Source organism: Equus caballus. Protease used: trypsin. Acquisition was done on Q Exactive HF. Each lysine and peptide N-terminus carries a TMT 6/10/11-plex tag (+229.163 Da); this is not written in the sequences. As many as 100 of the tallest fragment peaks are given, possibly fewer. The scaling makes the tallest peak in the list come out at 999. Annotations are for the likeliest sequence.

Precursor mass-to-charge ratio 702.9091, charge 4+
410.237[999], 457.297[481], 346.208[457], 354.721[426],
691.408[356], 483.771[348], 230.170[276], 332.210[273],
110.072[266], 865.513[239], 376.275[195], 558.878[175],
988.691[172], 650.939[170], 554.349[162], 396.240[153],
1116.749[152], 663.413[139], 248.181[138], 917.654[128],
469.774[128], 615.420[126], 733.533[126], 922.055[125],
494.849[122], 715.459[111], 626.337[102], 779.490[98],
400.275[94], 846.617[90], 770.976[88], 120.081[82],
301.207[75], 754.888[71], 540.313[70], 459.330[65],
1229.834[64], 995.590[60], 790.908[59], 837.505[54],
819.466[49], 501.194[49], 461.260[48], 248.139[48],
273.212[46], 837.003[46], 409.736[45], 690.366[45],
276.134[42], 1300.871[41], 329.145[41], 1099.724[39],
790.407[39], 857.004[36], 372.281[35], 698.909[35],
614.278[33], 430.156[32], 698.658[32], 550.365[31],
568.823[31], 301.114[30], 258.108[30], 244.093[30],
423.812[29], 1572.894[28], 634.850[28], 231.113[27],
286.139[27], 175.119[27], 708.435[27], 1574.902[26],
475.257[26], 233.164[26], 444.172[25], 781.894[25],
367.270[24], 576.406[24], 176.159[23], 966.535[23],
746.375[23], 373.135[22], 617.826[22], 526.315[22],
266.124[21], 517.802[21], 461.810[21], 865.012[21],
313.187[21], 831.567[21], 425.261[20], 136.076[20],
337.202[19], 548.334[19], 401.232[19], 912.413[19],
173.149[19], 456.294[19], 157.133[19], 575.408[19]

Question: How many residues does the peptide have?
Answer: Its length is 20 residues.

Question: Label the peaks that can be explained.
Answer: b6^2+ = 410.237; b3 = 457.297; b5^2+ = 346.208; b5 = 691.408; b7^2+ = 483.771; whole tag = 230.170; imm(H) = 110.072; y12^2+ = 865.513; y1 = 376.275; y6^2+ = 558.878; y5 = 988.691; y8^2+ = 650.939; b4 = 554.349; y6 = 1116.749; a5 = 663.413; y4 = 917.654; y7^2+ = 615.420; y2 = 733.533; y13^2+ = 922.055; y5^2+ = 494.849; y9^2+ = 715.459; b10^2+ = 626.337; y10^2+ = 779.490; b2 = 400.275; y3 = 846.617; y10-NH3^2+ = 770.976; imm(F) = 120.081; b1 = 301.207; b12^2+ = 754.888; b8^2+ = 540.313; y4^2+ = 459.330; y7 = 1229.834; y14^2+ = 995.590; b13^2+ iso1 = 790.908; y11^2+ iso1 = 837.505; b6 = 819.466; int(QF-CO) = 248.139; a1 = 273.212; y11^2+ = 837.003; b11^2+ = 690.366; int(QF) = 276.134; y8 = 1300.871; int(QEA) = 329.145; y6-NH3 = 1099.724; b13^2+ = 790.407; y12-NH3^2+ = 857.004; a2 = 372.281; prec-NH3^4+ iso1 = 698.909; int(GDQE) = 430.156; prec-NH3^4+ = 698.658; y6-NH3^2+ = 550.365; b9^2+ = 568.823; int(GDQ) = 301.114; int(QE) = 258.108; int(DQ) = 244.093; y3^2+ = 423.812; int(LGD) = 286.139; b7-NH3^2+ = 475.257; int(DQEA) = 444.172; b13-NH3^2+ = 781.894; y2^2+ = 367.270; b7 = 966.535; b12-NH3^2+ = 746.375; int(DQE) = 373.135; b10-NH3^2+ = 617.826; int(HQ) = 266.124; int(AIQ) = 313.187; b5-H2O^2+ = 337.202; b6-H2O^2+ = 401.232

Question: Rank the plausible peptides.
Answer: AVGPHQFLGDQEAIQAAIKK (confidence 0.99)

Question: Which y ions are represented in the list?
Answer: y1, y2, y3, y4, y5, y6, y7, y8, y9, y10, y11, y12, y13 and y14.

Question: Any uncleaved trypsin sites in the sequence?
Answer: Total missed: 1 (after K19).